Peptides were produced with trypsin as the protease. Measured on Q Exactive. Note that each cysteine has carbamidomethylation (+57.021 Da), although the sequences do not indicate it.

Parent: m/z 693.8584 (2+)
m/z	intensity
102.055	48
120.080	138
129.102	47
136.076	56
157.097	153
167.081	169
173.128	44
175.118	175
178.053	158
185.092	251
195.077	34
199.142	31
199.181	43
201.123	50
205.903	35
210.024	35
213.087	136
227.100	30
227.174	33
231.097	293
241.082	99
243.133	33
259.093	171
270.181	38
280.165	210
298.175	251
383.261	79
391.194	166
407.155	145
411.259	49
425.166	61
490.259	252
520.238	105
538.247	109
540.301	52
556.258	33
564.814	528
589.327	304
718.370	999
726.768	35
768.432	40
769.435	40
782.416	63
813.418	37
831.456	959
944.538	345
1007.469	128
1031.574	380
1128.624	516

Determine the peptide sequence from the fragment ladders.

Precursor neutral mass is 1385.702 Da (m/z 693.8584, charge state 2+).

Take water plus a proton (19.018) as the start and read the y series from the C-terminus:
y1 175.118: +156.100 = R
y3 391.194: +216.076 = a mass that would fit D + T, or E + S
y4 490.259: +99.065 = V
y5 589.327: +99.068 = V
y6 718.370: +129.043 = E
y7 831.456: +113.086 = L/I
y8 944.538: +113.082 = L/I
y9 1031.574: +87.036 = S
y10 1128.624: +97.050 = P
Delta mass, final y ion to intact peptide (MH+): 258.09 = tentatively E + E

The b series is read from the N-terminus and starts from a proton (1.007):
b2 259.093: +258.086 = tentatively E + E
b ion 556.258: +297.165 = an unread stretch

What the steps support is <gap 258.086>PSLLEVV<gap 216.076>R; they leave the rest open. L = Leu or Ile.

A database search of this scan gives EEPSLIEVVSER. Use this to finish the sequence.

258.086 = EE (calculated 258.085)
216.076 = SE (calculated 216.075)
Its calculated mass is 1385.704 Da, and the precursor gives 1385.702.

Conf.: firm
Annotated peaks: 102.055 a1, 157.097 internal PS-CO, 167.081 internal PS-H2O, 173.128 internal SL-CO, 175.118 y1, 185.092 internal PS, 199.142 internal VV, 199.181 internal LI-CO, 201.123 internal SL, 227.100 internal EP, 227.174 internal LI, 231.097 a2, 241.082 b2-H2O, 243.133 internal IE, 259.093 b2, 280.165 internal PSL-H2O, 298.175 internal PSL, 391.194 y3, 411.259 internal PSLI, 425.166 b4-H2O, 490.259 y4, 538.247 b5-H2O, 540.301 internal PSLIE, 556.258 b5, 564.814 y10++, 589.327 y5, 718.370 y6, 831.456 y7, 944.538 y8, 1031.574 y9, 1128.624 y10